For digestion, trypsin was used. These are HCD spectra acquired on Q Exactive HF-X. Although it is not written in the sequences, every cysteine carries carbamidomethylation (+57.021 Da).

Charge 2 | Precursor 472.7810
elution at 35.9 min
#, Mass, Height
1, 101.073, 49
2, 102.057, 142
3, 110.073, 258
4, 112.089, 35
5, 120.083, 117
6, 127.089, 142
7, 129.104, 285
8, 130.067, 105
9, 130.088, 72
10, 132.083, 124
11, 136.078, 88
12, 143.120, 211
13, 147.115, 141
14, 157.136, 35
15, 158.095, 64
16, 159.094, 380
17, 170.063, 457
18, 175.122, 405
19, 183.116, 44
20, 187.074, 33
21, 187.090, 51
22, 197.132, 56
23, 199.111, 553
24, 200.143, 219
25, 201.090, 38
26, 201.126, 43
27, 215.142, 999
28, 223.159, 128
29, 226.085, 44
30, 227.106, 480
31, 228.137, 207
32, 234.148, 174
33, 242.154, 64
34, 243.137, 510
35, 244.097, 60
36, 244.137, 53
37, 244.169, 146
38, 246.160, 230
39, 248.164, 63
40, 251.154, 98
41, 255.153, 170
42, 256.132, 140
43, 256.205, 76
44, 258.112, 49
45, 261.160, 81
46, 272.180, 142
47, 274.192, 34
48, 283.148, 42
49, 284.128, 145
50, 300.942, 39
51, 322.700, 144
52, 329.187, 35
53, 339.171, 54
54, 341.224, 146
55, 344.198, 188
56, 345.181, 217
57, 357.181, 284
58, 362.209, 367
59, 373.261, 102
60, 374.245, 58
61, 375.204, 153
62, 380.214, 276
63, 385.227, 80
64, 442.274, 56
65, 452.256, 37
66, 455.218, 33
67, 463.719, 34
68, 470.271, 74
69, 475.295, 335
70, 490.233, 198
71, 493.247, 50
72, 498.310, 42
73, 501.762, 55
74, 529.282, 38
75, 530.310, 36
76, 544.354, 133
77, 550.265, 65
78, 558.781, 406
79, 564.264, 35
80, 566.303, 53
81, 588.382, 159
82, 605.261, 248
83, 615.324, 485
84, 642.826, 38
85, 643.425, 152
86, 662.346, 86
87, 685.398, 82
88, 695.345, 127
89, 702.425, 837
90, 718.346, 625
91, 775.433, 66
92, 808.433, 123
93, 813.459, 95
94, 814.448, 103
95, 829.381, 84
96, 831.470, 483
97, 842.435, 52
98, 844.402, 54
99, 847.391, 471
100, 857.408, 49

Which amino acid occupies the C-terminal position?
Lysine, symbol K.

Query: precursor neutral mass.
The m/z less the proton mass (1.00728), all multiplied by 2, is 943.547 Da.

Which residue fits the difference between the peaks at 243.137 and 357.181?
The gap is 114.044, which matches asparagine (N), residue mass 114.043.

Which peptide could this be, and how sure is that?
IENLIQSK
P(correct): 99%
Next best: none close

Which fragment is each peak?
imm(Q) = 101.073, imm(E) = 102.057, y_1-H2O = 129.104, y_1-NH3 = 130.088, y_1 = 147.115, a_2 = 215.142, y_2 = 234.148, b_2 = 243.137, a_3 = 329.187, b_3-H2O = 339.171, internal NLI = 341.224, y_3-H2O = 344.198, y_3-NH3 = 345.181, b_3 = 357.181, y_3 = 362.209, a_4 = 442.274, b_4-H2O = 452.256, b_4 = 470.271, y_4 = 475.295, y_5 = 588.382, y_6-NH3 = 685.398, y_6 = 702.425, y_7-H2O = 813.459, y_7-NH3 = 814.448, y_7 = 831.470

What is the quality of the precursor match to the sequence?
Theory gives m/z 472.7742; the error is then +14.4 ppm.